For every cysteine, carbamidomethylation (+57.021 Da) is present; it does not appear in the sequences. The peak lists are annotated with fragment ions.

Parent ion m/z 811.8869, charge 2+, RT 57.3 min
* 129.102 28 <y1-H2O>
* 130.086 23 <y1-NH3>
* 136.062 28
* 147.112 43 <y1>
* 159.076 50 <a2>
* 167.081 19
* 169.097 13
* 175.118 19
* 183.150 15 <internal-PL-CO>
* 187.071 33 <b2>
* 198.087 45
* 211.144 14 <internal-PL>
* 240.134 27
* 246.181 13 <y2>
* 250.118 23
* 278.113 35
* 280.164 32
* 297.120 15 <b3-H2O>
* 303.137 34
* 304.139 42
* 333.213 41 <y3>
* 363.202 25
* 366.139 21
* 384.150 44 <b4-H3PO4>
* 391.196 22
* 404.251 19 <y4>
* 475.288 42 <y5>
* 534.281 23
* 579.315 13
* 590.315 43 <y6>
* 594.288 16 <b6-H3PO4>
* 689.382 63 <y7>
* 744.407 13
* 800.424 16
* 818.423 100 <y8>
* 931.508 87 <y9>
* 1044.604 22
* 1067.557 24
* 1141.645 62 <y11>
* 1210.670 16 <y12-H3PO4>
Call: DAQS[+79.9663]PLLEVDAASVK (firm)
Molecular formula: C66H112N17O28P | Theoretical neutral mass: 1621.7600 Da | Precursor mass error: -0.5 ppm | Share of listed intensity explained: 61% | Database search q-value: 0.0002 | Protein match: Protein TASOR (Tasor, Q69ZR9) | Position in protein: 833-847 | Measured neutral mass: 1621.759 Da

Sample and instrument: This one is from Mus musculus. The study tests whether the Src inhibitor peptide TAT-Cx43266-283 acts against lung cancer brain metastasis, using cancer stem cells from the murine LLC lung cancer line in vitro and as intracranial implants in immunocompetent mice. Phosphoproteomics of cells or brain tumour tissue was used to find signalling pathways changed by the peptide. Conditions of this sample: extract: phosphopeptides (titanium dioxide enrichment). Digestion protease: trypsin. Spectra from Q Exactive.